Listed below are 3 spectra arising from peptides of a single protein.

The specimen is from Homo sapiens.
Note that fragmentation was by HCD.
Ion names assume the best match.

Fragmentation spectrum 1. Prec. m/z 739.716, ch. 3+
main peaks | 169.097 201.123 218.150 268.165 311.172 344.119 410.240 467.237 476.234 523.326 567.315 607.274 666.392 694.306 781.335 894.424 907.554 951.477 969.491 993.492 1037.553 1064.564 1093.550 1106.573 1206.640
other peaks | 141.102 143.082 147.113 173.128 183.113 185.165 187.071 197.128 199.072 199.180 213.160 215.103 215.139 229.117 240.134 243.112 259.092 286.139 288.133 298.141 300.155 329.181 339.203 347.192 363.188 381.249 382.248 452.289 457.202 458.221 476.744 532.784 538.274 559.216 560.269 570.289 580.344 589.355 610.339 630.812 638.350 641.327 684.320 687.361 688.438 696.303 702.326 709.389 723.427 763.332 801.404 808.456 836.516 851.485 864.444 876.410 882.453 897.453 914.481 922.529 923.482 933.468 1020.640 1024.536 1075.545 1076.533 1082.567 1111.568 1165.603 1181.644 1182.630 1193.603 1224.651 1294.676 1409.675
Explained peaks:
| m/z | ion |
|---|---|
| 781.34 | y7 |
| 894.42 | y8 |
| 993.49 | y9 |
| 694.31 | y6 |
| 410.24 | b5 |
| 476.23 | y4 |
| 268.17 | int. PAV |
| 523.33 | b6 |
| 169.10 | int. AP |
| 567.32 | int. PAVLGE |
| 607.27 | y5 |
| 1093.55 | b12-H2O |
| 311.17 | b4 |
| 1106.57 | y10 |
| 218.15 | y2 |
| 201.12 | y2-NH3 |
| 1206.64 | b13-H2O |
| 185.17 | int. VL-CO |
| 709.39 | b8 |
| 808.46 | b9 |
| 381.25 | int. PAVL |
| 347.19 | y3 |
| 1193.60 | y11 |
| 329.18 | y3-H2O |
| 240.13 | b3 |
| 876.41 | y8-H2O |
| 213.16 | int. VL |
| 1111.57 | b12 |
| 147.11 | y1 |
| 382.25 | a5 |
| 339.20 | int. APAV |
| 923.48 | b10 |
| 141.10 | int. AP-CO |
| 458.22 | y4-H2O |
| 1224.65 | b13 |
| 1024.54 | b11 |
| 143.08 | b2 |
| 1409.68 | y13 |
| 229.12 | int. EV |
| 187.07 | int. GE |
| 286.14 | int. GEV |
| 580.34 | b7 |
| 300.16 | int. LGE |
| 259.09 | int. EE |
| 763.33 | y7-H2O |
| 215.10 | int. VD |
Rank 1: AAPAVLGEVDTSLVLSSMEEAK (0.99)

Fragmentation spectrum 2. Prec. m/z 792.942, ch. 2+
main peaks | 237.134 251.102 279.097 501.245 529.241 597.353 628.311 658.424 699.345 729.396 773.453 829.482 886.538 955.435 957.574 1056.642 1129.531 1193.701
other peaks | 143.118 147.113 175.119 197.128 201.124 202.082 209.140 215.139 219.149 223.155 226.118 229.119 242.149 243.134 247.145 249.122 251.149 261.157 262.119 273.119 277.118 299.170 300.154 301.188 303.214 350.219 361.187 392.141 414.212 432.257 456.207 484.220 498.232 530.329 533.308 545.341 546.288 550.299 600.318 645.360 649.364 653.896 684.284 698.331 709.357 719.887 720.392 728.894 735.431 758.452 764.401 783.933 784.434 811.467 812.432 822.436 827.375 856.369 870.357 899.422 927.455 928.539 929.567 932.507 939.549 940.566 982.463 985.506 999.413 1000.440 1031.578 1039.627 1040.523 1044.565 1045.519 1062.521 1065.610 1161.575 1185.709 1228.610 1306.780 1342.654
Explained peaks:
| m/z | ion |
|---|---|
| 957.57 | y8 |
| 1056.64 | y9 |
| 529.24 | b4 |
| 597.35 | y10^2+ |
| 628.31 | b5 |
| 658.42 | y5 |
| 886.54 | y7 |
| 1193.70 | y10 |
| 279.10 | b2 |
| 251.10 | a2 |
| 501.25 | a4 |
| 699.35 | b6 |
| 773.45 | y6 |
| 237.13 | int. HV |
| 209.14 | int. HV-CO |
| 653.90 | y11^2+ |
| 600.32 | a5 |
| 784.43 | precursor-NH3^2+ |
| 927.46 | b8 |
| 735.43 | y12^2+ |
| 303.21 | y2 |
| 251.15 | int. LH |
| 812.43 | b7 |
| 432.26 | y3 |
| 201.12 | int. LD-CO |
| 350.22 | int. LHV |
| 229.12 | int. LD |
| 300.15 | int. ALD |
| 147.11 | y1 |
| 720.39 | b12^2+ isotope |
| 215.14 | int. LE-CO |
| 545.34 | y4 |
| 223.16 | int. LH-CO |
| 243.13 | int. LE |
| 719.89 | b12^2+ |
| 783.93 | precursor-H2O^2+ |
| 1306.78 | y11 |
| 414.21 | int. YLH |
Rank 1: DYLHVALDLLERK (0.99)

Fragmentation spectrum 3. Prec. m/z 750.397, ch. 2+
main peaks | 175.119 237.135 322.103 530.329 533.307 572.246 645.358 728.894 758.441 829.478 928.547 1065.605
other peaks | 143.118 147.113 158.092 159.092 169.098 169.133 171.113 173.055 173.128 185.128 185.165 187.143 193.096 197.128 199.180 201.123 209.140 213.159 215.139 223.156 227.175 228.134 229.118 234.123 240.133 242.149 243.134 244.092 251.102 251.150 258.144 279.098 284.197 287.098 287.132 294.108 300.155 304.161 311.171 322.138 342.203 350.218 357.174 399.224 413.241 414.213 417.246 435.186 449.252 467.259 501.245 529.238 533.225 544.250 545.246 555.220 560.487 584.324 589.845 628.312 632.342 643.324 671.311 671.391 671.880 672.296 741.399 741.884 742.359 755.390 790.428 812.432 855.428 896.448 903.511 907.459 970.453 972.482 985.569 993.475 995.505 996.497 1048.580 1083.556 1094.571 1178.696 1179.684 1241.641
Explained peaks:
| m/z | ion |
|---|---|
| 829.48 | y7 |
| 928.55 | y8 |
| 1065.61 | y9 |
| 533.31 | y9^2+ |
| 572.25 | b4 |
| 322.10 | b2 |
| 530.33 | y4 |
| 758.44 | y6 |
| 175.12 | y1 |
| 237.14 | int. HV |
| 645.36 | y5 |
| 209.14 | int. HV-CO |
| 742.36 | b6 |
| 544.25 | a4 |
| 671.31 | b5 |
| 435.19 | b3 |
| 201.12 | int. LD-CO |
| 589.85 | y10^2+ |
| 1178.70 | y10 |
| 970.45 | b8 |
| 284.20 | int. VAL |
| 414.21 | int. YLH |
| 251.15 | int. LH |
| 243.13 | int. LE |
| 855.43 | b7 |
| 741.88 | precursor-NH3^2+ |
| 229.12 | int. LD |
| 215.14 | int. LE-CO |
| 300.16 | int. ALD |
| 643.32 | a5 |
| 417.25 | y3 |
| 1083.56 | b9 |
| 287.13 | y2-NH3 |
| 227.18 | int. LL |
| 342.20 | int. LDL |
| 143.12 | int. VA-CO |
| 171.11 | int. VA |
| 294.11 | a2 |
| 399.22 | int. VALD |
| 158.09 | y1-NH3 |
| 413.24 | int. ALDL |
| 304.16 | y2 |
| 350.22 | int. LHV |
| 741.40 | precursor-H2O^2+ |
| 1048.58 | y9-NH3 |
| 223.16 | int. LH-CO |
| 185.13 | int. AL |
| 199.18 | int. LL-CO |
Rank 1: (carb)-DYLHVALDLLER (0.99)

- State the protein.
  Myeloperoxidase (MPO, P05164).

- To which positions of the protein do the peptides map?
  AAPAVLGEVDTSLVLSSMEEAK (49-70), DYLHVALDLLER (117-128), DYLHVALDLLERK (117-129).

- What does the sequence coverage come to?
  35 of its 745 residues (5%).